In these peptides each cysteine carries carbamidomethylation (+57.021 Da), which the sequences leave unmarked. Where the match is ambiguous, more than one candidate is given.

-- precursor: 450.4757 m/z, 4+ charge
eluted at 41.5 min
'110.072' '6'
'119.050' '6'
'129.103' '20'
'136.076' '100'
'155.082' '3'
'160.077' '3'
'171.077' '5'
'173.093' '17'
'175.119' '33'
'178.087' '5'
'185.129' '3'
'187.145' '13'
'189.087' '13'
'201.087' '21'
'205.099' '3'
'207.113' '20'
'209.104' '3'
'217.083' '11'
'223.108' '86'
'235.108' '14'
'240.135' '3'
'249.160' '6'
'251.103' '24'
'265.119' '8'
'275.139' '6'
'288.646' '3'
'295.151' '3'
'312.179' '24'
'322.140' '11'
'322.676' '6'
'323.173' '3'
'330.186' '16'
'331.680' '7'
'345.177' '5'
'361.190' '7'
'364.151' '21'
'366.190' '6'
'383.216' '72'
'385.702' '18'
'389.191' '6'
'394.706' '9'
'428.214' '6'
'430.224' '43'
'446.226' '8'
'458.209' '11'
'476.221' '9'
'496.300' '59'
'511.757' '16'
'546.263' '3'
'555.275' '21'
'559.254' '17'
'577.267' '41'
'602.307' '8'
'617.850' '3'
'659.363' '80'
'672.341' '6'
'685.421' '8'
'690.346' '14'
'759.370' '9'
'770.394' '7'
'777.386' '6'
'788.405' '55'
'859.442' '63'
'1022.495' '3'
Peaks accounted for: y1 +R at 175.119; y2 +H at 312.179; y3 +A at 383.216; y4 +L at 496.300; y5 +Y at 659.363; y5++ at 330.186; y6 +E at 788.405; y6++ at 394.706; y7 +A at 859.442; y7++ at 430.224; y8++ +Y at 511.757; y9++ +S at 555.275; b2 +SE at 217.083; b3 +K at 345.177; b3++ at 173.093; b4 +M at 476.221; b5 +T at 577.267; b6 +L at 690.346; b7 +S at 777.386; b7++ at 389.191; y2-NH3 at 295.151; y3-NH3 at 366.190; y6-H2O at 770.394; y6-H2O++ at 385.702; y9-H2O++ at 546.263; b4-H2O at 458.209; b5-H2O at 559.254; b6-H2O at 672.341; b7-H2O at 759.370; a2 at 189.087; internal LA at 185.129; internal AE at 201.087; internal YA-CO at 207.113; internal AH at 209.104; internal SY-CO at 223.108; internal YA at 235.108; internal SY at 251.103; internal SYA at 322.140; internal KMT at 361.190; internal YAE at 364.151; immonium H at 110.072; immonium Y at 136.076
Candidate: SEKMTLSYAEYLAHR (confident)
Modified residues: none
Taxon: Homo sapiens

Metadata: Sample species: Homo sapiens. Protease used: trypsin. Fragment ions were generated by HCD.